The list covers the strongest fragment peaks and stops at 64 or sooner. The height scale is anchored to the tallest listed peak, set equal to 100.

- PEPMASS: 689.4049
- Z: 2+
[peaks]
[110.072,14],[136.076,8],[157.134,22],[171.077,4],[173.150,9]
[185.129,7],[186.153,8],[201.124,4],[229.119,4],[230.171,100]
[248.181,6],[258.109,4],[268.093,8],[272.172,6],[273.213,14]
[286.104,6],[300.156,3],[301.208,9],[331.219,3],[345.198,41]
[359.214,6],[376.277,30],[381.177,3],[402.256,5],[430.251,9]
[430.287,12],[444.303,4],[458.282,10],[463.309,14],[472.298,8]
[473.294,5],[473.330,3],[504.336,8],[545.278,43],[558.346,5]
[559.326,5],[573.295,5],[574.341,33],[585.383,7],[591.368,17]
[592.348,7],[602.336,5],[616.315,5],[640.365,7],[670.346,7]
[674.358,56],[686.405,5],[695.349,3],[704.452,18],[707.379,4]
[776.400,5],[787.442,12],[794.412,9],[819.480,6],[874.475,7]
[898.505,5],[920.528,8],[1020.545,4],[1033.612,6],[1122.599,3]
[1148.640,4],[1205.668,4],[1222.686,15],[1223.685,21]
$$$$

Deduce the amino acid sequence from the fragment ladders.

Precursor m/z 689.4049 at 2+ works out to 1376.795 Da neutral mass.

Starting from water plus a proton (19.018), the y series reads from the C-terminus:
y1 376.277: +357.259 = K(+229.16)
y2 504.336: +128.059 = Q
y3 591.368: +87.032 = S
y4 704.452: +113.084 = L/I
y5 819.480: +115.028 = D
y6 920.528: +101.048 = T
y7 1033.612: +113.084 = L/I
From the last y ion to the whole peptide (MH+): 344.19 = perhaps D, after taking off the terminal +229.16

Take a proton (1.007) as the start and read the b series from the N-terminus:
b1 345.198: +344.191 = perhaps D, after taking off the terminal +229.16
b2 458.282: +113.084 = L/I
b3 559.326: +101.044 = T
b4 674.358: +115.032 = D
b5 787.442: +113.084 = L/I
b6 874.475: +87.033 = S
From the end of the b ladder to the whole peptide (MH+, less water): 485.32 = a gap that could be K(+229.16) + Q

What the steps support is [344.191 Da]LTDLSQK[+229.1629]; they leave the rest open. I and L are not distinguished.

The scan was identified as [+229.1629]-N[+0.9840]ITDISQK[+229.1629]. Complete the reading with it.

344.191: [+229.1629]-N[+0.9840], 344.190 by calculation
Peptide mass: 1376.792 Da (calculated).

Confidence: 99%
Marked peaks:
230.171: whole tag
345.198: b1
376.277: y1
430.287: a2
458.282: b2
504.336: y2
559.326: b3
574.341: y3-NH3
591.368: y3
674.358: b4
704.452: y4
787.442: b5
819.480: y5
874.475: b6
920.528: y6
1033.612: y7